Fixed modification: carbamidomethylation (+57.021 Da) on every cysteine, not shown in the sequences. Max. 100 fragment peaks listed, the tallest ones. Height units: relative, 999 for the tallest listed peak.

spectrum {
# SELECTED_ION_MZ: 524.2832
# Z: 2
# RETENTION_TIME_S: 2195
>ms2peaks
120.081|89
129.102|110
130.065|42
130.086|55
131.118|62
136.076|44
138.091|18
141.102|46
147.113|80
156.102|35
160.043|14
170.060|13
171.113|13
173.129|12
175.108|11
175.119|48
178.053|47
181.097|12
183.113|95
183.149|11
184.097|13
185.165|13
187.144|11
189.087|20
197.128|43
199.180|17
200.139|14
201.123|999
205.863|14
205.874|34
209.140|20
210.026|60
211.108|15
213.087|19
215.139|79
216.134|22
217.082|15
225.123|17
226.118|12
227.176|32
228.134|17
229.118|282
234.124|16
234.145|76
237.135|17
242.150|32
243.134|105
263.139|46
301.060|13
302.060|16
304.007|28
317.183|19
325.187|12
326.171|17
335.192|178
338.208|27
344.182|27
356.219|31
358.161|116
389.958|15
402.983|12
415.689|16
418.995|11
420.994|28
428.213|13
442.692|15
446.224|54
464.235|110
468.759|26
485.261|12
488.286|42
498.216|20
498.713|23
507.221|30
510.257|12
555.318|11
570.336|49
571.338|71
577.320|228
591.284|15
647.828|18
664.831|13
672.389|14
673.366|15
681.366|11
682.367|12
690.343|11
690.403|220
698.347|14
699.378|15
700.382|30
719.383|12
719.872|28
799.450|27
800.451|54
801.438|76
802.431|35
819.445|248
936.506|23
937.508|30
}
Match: DLEILETSK, very strong
PTMs: none
Formula: C45H78N10O18
Calculated monoisotopic mass: 1046.5496 Da
Bond coverage: 7 of 8
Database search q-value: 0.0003
Protein: NACHT, LRR and PYD domains-containing protein 13 (NLRP13, Q86W25)
Measured neutral mass: 1046.552 Da
Order not fixed by the main ion series: D1-L2
Matched peaks:
129.102 → y1-H2O
130.086 → y1-NH3
147.113 → y1
189.087 → internal TS
199.180 → internal IL-CO
201.123 → a2
211.108 → b2-H2O
215.139 → internal LE-CO
216.134 → y2-H2O
225.123 → internal LE-H2O
227.176 → internal IL
229.118 → b2
234.145 → y2
243.134 → internal LE
317.183 → y3-H2O
326.171 → internal LET-H2O
335.192 → y3
338.208 → internal LEI-H2O
344.182 → internal LET
356.219 → internal LEI
358.161 → b3
446.224 → y4-H2O
464.235 → y4
485.261 → internal EILE
577.320 → y5
672.389 → y6-H2O
690.403 → y6
801.438 → y7-H2O
819.445 → y7

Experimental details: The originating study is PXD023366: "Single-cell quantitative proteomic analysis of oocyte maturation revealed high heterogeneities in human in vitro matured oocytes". Sampled organism(s): Homo sapiens. Experimental condition: material: oocyte (single cell); time: metaphase II; treatment: in vitro maturation. Peptides were produced with trypsin as the protease. Fragment spectra were generated by HCD and measured on Q Exactive HF.